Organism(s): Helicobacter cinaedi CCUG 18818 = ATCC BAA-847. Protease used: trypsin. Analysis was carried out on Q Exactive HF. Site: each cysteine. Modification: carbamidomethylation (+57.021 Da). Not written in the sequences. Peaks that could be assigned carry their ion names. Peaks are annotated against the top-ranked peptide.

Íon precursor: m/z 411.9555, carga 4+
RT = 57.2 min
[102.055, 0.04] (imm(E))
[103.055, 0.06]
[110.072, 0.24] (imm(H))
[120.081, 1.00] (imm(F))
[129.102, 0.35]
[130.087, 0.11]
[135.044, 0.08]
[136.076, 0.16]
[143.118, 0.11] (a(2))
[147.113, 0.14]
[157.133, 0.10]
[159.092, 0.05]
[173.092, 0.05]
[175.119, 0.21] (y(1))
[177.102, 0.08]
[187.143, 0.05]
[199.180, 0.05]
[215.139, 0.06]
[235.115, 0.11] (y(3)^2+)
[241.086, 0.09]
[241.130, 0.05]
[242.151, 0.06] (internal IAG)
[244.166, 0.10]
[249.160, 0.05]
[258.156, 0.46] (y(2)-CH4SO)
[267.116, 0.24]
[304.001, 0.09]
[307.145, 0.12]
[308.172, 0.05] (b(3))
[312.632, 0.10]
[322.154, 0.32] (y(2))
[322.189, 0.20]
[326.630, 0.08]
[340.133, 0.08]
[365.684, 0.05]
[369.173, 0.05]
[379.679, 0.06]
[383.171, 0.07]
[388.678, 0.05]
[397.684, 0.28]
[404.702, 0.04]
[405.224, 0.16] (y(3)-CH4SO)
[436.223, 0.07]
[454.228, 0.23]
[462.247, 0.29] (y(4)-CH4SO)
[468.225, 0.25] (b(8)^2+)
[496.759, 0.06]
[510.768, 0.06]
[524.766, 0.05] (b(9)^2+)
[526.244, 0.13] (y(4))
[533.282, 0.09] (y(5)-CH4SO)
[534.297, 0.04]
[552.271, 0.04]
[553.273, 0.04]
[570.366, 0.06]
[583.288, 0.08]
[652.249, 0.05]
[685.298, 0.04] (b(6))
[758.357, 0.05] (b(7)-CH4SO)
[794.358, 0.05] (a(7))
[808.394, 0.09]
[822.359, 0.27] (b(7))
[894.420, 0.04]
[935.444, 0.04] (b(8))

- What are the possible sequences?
  1. GIHTM(ox)EHLIAGFM(ox)R: near certain

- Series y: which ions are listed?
  y1, y2, y3 and y4.

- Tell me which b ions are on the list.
  b3, b6, b7, b8 and b9.